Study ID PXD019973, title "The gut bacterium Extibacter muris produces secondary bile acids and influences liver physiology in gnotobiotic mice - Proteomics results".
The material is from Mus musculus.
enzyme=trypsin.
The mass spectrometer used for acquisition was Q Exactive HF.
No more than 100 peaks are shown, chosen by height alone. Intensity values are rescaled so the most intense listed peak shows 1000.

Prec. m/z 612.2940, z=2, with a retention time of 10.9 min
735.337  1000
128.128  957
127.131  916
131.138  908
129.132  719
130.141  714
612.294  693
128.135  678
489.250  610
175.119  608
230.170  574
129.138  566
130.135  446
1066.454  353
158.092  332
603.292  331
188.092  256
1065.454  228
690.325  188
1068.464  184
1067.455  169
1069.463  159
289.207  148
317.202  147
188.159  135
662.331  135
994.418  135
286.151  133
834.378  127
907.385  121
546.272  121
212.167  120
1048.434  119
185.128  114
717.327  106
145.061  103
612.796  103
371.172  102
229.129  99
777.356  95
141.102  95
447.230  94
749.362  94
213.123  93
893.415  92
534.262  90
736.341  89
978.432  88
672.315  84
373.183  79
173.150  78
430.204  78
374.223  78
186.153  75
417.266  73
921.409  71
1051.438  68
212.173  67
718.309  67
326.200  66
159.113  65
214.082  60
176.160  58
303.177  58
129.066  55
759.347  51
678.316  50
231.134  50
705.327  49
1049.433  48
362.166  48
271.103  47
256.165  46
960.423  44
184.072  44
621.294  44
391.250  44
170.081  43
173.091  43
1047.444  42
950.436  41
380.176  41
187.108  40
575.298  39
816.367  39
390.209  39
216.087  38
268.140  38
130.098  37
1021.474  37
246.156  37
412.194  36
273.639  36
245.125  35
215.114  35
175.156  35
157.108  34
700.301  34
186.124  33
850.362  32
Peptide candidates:
- [+229.1629]-SGDGGSSGSGAR, probability 99%
Formula: C43[13C]4H79N16[15N]O21
Theoretical neutral mass: 1222.5741 Da
Error: -0.5 ppm
Intensity explained: 77%
Species: Mus musculus
Labelled peaks: tag reporter (127.131), tag reporter (128.128), tag reporter (128.135), int GA (129.066), tag reporter (129.132), tag reporter (129.138), tag reporter (130.135), tag reporter (130.141), tag reporter (131.138), int GS (145.061), y1-H2O (157.108), y1-NH3 (158.092), y1 (175.119), y2-NH3 (229.129), intact tag (230.170), y2 (246.156), y3-NH3 (286.151), a1 (289.207), y3 (303.177), b1 (317.202), y4-NH3 (373.183), b2 (374.223), y4 (390.209), y5-NH3 (430.204), y5 (447.230), b3 (489.250), y6 (534.262), b4 (546.272), a5 (575.298), b5 (603.292), p^2+ (612.294), p^2+ isotope (612.796), y7 (621.294), a6 (662.331), b6-H2O (672.315), y8 (678.316), b6 (690.325), y9-H2O (717.327), y9-NH3 (718.309), y9 (735.337), y9 isotope (736.341), a7 (749.362), b7-H2O (759.347), b7 (777.356), b8-H2O (816.367), b8 (834.378), y10 (850.362), a9 (893.415), y11 (907.385), b9 (921.409), a10 (950.436), b10-H2O (960.423), b10 (978.432)